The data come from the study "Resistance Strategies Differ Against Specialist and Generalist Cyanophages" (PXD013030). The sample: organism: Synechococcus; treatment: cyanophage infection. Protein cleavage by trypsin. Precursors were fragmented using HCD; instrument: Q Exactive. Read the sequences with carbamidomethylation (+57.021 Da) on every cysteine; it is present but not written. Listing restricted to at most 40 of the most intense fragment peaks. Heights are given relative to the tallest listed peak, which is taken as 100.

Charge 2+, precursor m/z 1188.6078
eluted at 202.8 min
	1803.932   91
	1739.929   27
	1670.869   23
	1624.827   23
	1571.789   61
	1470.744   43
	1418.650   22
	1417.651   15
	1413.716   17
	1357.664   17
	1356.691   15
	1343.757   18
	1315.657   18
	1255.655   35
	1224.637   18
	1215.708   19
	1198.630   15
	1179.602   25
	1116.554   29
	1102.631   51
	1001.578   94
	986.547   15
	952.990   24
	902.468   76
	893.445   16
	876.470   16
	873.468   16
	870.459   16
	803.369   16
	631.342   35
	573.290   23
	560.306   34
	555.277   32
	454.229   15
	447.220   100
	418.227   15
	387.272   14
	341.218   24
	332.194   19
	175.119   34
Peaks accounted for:
- y1 +R, 175.119
- y3 +LV, 387.272
- y9, 1001.578
- y10 +T, 1102.631
- y11 +L, 1215.708
- y12 +Q, 1343.757
- y16, 1803.932
- y16²⁺, 902.468
- y17²⁺ +T, 952.990
- b6, 573.290
- y16-CH4SO, 1739.929
- b5-H2O, 454.229
- b6-H2O, 555.277
- prec-H2O²⁺, 1179.602
Call: GLETATPDTM[Oxidation]QLTPAEAFVLVR [90%]
PTMs: oxidation on M10 | Molecular formula: C104H170N26O35S | Calculated monoisotopic mass: 2375.2043 Da | Mass error: -1.4 ppm | Bond coverage: 8 of 21 | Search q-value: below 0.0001